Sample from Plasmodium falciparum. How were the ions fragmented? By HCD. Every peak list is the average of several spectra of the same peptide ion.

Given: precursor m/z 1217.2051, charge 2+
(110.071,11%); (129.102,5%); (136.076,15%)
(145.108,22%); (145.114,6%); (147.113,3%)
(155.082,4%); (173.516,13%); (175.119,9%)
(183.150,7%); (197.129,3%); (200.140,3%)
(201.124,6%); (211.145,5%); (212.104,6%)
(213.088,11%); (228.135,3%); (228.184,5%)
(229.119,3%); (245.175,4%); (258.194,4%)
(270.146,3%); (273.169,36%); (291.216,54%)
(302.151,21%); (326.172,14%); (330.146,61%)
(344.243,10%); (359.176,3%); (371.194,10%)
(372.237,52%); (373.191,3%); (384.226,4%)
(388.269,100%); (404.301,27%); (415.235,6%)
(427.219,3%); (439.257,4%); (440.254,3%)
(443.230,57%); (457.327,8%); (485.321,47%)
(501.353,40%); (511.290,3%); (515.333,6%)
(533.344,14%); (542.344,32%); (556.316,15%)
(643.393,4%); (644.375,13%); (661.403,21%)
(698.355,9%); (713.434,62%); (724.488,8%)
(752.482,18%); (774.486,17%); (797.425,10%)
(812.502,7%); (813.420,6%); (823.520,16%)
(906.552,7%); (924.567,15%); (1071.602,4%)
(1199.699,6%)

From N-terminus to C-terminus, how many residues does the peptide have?
Length: 20 residues.

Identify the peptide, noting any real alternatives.
[iTRAQ4plex]-QVIGPIATPDLIC[Carbamidomethyl]VVPDLPK[iTRAQ4plex] - 0.99

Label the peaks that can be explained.
cleaved tag: 145.11
int. GP: 155.08
int. PI-CO: 183.15
int. VP: 197.13
int. DL-CO: 201.12
int. PI: 211.15
int. PD: 213.09
int. DL: 229.12
a1: 245.18
int. ATP: 270.15
b1: 273.17
y1: 291.22
int. PDL: 326.17
a2: 344.24
int. C[Carbamidomethyl]VV: 359.18
b2: 372.24
int. IC[Carbamidomethyl]V: 373.19
y2: 388.27
int. TPDL: 427.22
int. PDLI: 439.26
a3: 457.33
b3: 485.32
y3: 501.35
b4: 542.34
int. PDLIC[Carbamidomethyl]V: 698.36
y5: 713.43
a6: 724.49
b6: 752.48
y6: 812.50
b7: 823.52
b8-H2O: 906.55
b8: 924.57
y8: 1071.60

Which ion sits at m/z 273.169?
m/z 273.169: b1, the first residue (Q), charge 1+.